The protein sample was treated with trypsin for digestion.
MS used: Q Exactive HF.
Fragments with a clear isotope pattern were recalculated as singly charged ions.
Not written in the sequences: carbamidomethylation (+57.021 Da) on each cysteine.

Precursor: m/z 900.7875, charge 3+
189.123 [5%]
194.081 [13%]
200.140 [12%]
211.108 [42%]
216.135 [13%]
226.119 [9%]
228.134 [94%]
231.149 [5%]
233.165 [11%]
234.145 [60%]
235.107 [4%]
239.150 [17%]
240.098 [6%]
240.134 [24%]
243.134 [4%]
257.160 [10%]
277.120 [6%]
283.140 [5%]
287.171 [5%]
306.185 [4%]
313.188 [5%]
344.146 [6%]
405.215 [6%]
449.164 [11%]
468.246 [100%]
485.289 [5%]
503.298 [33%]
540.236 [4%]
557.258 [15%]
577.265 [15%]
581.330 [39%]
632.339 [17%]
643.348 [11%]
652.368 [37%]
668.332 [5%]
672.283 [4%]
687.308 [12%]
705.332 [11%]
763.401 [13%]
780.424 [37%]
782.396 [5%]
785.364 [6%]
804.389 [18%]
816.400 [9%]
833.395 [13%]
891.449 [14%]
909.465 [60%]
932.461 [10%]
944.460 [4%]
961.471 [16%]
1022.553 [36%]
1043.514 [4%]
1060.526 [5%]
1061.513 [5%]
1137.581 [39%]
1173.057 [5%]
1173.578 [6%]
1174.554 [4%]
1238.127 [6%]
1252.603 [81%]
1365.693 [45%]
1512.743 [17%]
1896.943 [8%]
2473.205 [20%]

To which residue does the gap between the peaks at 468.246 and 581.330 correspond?
The separation is 113.084, consistent with leucine or isoleucine (L/I) at residue mass 113.084.

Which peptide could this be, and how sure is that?
1. VQKFEGDKQQFLDDLEQALYASK (firm, 99%)

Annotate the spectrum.
* 200.140 = a2
* 211.108 = b2-NH3
* 216.135 = y2-H2O
* 228.134 = b2
* 234.145 = y2
* 235.107 = int(YA)
* 243.134 = int(LE)
* 257.160 = int(QK)
* 277.120 = int(FE)
* 287.171 = y3-H2O
* 313.188 = int(QAL)
* 344.146 = int(LDD)
* 405.215 = int(KFE)
* 449.164 = int(FEGD)
* 468.246 = y4
* 485.289 = b4-H2O
* 503.298 = b4
* 581.330 = y5
* 632.339 = b5
* 652.368 = y6
* 668.332 = b11++
* 763.401 = y7-NH3
* 780.424 = y7
* 782.396 = b13++
* 804.389 = b7
* 891.449 = y8-H2O
* 909.465 = y8
* 1022.553 = y9
* 1043.514 = b9-NH3
* 1137.581 = y10
* 1173.057 = y20++
* 1252.603 = y11
* 1365.693 = y12
* 1512.743 = y13
* 2473.205 = y21

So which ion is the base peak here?
The peak at m/z 468.246 is y4: the last 4 residues (YASK), charge 1+.

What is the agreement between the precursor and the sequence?
Calc. m/z 900.7887, error -1.3 ppm.